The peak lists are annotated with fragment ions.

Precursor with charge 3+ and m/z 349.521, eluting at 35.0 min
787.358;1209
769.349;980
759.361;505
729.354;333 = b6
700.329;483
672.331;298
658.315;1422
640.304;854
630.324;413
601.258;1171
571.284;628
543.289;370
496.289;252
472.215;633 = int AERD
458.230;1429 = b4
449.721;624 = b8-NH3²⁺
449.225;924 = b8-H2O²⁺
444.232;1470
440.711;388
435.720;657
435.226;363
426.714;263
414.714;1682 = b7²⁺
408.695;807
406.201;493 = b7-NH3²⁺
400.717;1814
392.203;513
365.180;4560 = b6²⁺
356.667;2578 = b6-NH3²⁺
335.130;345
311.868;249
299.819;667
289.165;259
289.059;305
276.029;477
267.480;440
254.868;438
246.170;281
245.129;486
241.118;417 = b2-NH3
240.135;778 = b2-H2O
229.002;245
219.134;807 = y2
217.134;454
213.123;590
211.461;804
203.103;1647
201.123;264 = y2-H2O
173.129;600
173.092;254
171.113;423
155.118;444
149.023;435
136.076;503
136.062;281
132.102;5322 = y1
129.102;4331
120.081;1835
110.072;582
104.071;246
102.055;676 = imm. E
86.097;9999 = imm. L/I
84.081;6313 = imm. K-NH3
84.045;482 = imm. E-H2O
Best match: KEAERDVSL, 99%
Mods: none
Calculated mass: 1045.5404 Da
Explained intensity: 54%
Backbone bonds with an ion: 4 of 8
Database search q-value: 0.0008
From protein: Gem-associated protein 4 (GEMIN4, P57678)
Protein positions: 294-302
Measured neutral mass: 1045.541 Da
Stretches of unproven order: K1-E4, R5-D6

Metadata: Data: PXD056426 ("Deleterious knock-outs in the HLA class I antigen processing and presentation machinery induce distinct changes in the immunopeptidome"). Origin (species): Homo sapiens. No digest: the peptides were measured without adding a protease. Spectra were acquired by HCD fragmentation; the instrument was Q Exactive HF.